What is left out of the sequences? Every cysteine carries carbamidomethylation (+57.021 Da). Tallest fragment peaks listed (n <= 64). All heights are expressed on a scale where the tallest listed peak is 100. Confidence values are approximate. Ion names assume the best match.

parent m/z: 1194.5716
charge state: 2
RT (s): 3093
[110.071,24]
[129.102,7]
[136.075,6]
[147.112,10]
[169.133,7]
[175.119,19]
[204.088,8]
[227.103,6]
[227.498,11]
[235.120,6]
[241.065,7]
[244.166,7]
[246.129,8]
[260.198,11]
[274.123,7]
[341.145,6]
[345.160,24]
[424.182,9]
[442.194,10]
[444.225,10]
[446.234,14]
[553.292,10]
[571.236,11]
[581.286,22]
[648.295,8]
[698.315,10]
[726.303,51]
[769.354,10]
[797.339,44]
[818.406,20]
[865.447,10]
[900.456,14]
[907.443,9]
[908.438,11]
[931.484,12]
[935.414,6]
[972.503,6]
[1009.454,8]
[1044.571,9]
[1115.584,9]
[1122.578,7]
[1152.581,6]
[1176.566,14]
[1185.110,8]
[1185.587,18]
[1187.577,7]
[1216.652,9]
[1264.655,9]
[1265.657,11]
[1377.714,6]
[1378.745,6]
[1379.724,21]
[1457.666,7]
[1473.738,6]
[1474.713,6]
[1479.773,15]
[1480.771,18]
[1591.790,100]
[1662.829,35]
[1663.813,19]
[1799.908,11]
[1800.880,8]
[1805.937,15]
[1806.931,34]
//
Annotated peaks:
- 175.119: y1 +R
- 446.234: y4 +EAA
- 648.295: y6 +SD
- 818.406: y8 +GI
- 931.484: y9 +L
- 1044.571: y10 +I
- 1115.584: y11 +A
- 1216.652: y12 +T
- 1379.724: y13 +Y
- 1591.790: y15 +PD
- 1662.829: y16 +A
- 1799.908: y17 +H
- 900.456: y17++
- 726.303: b7
- 797.339: b8 +A
- 1457.666: b14
- 341.145: b4-H2O
- 442.194: b5-H2O
- 571.236: b6-H2O
- 698.315: a7
- 1185.587: prec-H2O++
- 110.071: imm H
- 136.075: imm Y
Candidates, best first:
1. [+42.0106]-AGSTTEHAPDYTAILGISDEAAR, probability 0.99
Modified residues: acetylation on the N-terminus | Elemental formula: C101H158N28O39 | Calculated mass: 2387.1241 Da | Precursor error: +1.9 ppm | Explained intensity: 53% | Bonds covered: 12 of 22 | Source protein: Cysteine--tRNA ligase, cytoplasmic (CARS1, A0AAF6DLF4) | Residues: 2-24

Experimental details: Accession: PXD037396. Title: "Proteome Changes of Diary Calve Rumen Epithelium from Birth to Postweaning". Derived from Bos taurus. Sample details: strain: Holstein; material: rumen epithelium. Proteolytic enzyme: trypsin. Instrument and fragmentation method: Q Exactive HF, HCD.